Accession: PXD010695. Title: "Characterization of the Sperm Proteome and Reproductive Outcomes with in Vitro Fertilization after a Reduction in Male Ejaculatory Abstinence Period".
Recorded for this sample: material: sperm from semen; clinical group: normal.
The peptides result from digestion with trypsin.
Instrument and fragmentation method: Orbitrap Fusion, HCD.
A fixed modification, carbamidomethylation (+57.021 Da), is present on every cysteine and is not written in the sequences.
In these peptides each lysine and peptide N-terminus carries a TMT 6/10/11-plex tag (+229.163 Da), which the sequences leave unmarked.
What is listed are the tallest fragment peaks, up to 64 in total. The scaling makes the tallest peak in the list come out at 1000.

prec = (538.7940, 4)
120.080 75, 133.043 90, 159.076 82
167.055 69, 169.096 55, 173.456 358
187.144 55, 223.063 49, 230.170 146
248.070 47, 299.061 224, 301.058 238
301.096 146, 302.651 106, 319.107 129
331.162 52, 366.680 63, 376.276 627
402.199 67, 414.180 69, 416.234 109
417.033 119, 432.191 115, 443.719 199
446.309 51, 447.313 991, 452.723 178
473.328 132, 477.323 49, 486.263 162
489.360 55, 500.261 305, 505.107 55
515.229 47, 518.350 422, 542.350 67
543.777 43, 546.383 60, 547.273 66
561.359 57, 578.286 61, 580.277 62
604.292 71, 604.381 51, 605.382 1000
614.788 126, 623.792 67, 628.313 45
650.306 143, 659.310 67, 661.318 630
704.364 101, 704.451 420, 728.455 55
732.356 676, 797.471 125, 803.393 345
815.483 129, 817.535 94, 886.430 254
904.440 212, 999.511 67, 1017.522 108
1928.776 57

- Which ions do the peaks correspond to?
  {"376.276": "y1 +K", "447.313": "y2 +A", "518.350": "y3 +A", "605.382": "y4 +S", "704.451": "y5 +V", "817.535": "y6 +I", "416.234": "b2 +AD", "547.273": "b3 +M", "604.292": "b4 +G", "661.318": "b5 +G", "732.356": "b6 +A", "803.393": "b7 +A", "904.440": "b8 +T", "1017.522": "b9 +I", "886.430": "b8-18", "999.511": "b9-18", "704.364": "a6", "159.076": "int SA", "248.070": "int CS", "301.096": "int CSA-18", "319.107": "int CSA", "432.191": "int ICSA", "133.043": "imm C(cam)", "230.170": "whole tag"}

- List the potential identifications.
  * ADMGGAATICSAIVSAAK [confident, 99%]

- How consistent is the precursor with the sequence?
  Theoretical m/z 538.7931; mass error +1.6 ppm.

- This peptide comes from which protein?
  Cytosol aminopeptidase (LAP3, P28838), residues 304 to 321.

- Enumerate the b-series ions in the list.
  b2, b3, b4, b5, b6, b7, b8 and b9.